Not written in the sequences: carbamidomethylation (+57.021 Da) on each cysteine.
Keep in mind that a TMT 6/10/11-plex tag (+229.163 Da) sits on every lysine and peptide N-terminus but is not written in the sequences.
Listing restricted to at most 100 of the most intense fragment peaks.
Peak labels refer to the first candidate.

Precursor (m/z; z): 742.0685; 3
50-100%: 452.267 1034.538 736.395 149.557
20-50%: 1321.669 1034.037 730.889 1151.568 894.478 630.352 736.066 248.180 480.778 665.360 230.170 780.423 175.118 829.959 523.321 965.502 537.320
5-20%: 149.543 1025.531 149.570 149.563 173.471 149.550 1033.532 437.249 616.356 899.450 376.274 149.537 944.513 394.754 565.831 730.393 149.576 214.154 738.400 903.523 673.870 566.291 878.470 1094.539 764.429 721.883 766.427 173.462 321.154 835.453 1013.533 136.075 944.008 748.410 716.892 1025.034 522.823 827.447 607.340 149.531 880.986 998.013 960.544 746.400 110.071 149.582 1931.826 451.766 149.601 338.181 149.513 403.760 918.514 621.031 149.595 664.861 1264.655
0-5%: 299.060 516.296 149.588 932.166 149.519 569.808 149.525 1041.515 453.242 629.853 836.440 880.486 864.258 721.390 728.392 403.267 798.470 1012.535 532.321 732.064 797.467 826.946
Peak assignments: 136.075 is imm(Y), 175.118 is y1, 230.170 is cleaved tag, 321.154 is y2-17, 338.181 is y2, 394.754 is b3^2+, 437.249 is y3, 452.267 is b4^2+, 480.778 is b5^2+, 537.320 is b6^2+, 565.831 is b7^2+, 566.291 is y4, 630.352 is b8^2+, 664.861 is b9-18^2+, 665.360 is y5, 673.870 is b9^2+, 721.883 is b10-18^2+, 730.889 is b10^2+, 736.066 is precursor-18^3+, 736.395 is precursor-17^3+, 764.429 is y6, 780.423 is b11^2+, 829.959 is b12^2+, 878.470 is y7, 894.478 is b13^2+, 903.523 is b4, 944.008 is b14^2+, 944.513 is b14^2+ isotope, 960.544 is b5, 965.502 is y8, 1094.539 is y9, 1151.568 is y10, 1264.655 is y11, 1321.669 is y12
Proposed sequence: KNSDGIGESNVVEVYR
Chance of being right: 99%
Calculated mass: 2223.1901 Da | Precursor error: -2.9 ppm | Matched intensity: 53% | Bonds covered: 13 of 15 | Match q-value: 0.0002 | Source protein: LAA1-like C-terminal TPR repeats domain-containing protein (CTHT_0027080, G0S6W2) | Residues: 1994-2009 | Organism: Chaetomium thermophilum | Measured neutral mass: 2223.184 Da | Residues the ladder does not order: K1-S3

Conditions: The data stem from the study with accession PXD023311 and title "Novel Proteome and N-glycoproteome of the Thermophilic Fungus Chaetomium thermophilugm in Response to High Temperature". Taxon: Thermochaetoides thermophila. Experimental condition: strain: CGMCC 3.17990; material: mycelium; medium: CCM medium; time: 3 days growth; temperature: 30, 50 and 55 °C mixed in one TMT set; fraction: 14. Digest: trypsin. Data were collected with HCD fragmentation on Q Exactive Plus.